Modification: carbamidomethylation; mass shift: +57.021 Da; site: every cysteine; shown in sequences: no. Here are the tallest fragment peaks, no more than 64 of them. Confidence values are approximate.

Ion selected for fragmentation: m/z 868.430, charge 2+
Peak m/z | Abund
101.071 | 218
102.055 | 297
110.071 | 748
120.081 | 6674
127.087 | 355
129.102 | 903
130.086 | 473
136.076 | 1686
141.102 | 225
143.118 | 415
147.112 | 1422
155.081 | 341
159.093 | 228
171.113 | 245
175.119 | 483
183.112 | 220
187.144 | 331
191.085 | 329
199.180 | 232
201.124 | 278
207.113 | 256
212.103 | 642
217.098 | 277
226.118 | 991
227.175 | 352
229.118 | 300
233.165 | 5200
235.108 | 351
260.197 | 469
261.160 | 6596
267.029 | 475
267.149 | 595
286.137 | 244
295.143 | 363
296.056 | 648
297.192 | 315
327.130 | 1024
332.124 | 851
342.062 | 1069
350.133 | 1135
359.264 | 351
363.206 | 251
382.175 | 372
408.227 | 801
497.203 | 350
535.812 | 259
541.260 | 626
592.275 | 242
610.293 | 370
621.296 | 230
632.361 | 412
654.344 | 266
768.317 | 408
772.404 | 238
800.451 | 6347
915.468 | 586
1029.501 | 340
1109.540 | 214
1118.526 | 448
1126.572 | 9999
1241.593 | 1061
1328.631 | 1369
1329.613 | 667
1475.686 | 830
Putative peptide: LFFSDPNDPAGSEVIK 99%
Formula: C79H118N18O26
Matched intensity: 82%
Cleavages seen: 11 of 15
Peak labels:
- immonium E, 102.055
- immonium F, 120.081
- y1-H2O, 129.102
- y1-NH3, 130.086
- y1, 147.112
- int(EV-CO), 201.124
- int(FS-CO), 207.113
- int(PN), 212.103
- int(FS-H2O), 217.098
- int(PAG), 226.118
- int(EV), 229.118
- a2, 233.165
- int(FS), 235.108
- y2, 260.197
- b2, 261.160
- int(FF-CO), 267.149
- int(FF), 295.143
- int(DPN), 327.130
- int(FSD-H2O), 332.124
- int(FSD), 350.133
- y3, 359.264
- int(FFS), 382.175
- b3, 408.227
- int(FFSD), 497.203
- int(PAGSEV), 541.260
- b5-H2O, 592.275
- b5, 610.293
- y12++, 621.296
- y6, 632.361
- y8, 800.451
- y9, 915.468
- y10, 1029.501
- y11-NH3, 1109.540
- y11, 1126.572
- y12, 1241.593
- y13, 1328.631
- y14, 1475.686

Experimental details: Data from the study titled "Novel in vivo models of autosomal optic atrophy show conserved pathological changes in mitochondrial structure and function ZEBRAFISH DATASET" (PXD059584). Organism of origin: Danio rerio. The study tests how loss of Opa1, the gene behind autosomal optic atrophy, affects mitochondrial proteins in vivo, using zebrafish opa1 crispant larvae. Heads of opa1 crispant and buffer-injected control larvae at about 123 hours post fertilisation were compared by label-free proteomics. Conditions of this sample: material: larval heads. Digestion enzyme: trypsin. Spectra were acquired on Q Exactive. Note that fragments of known charge are reported as if singly charged.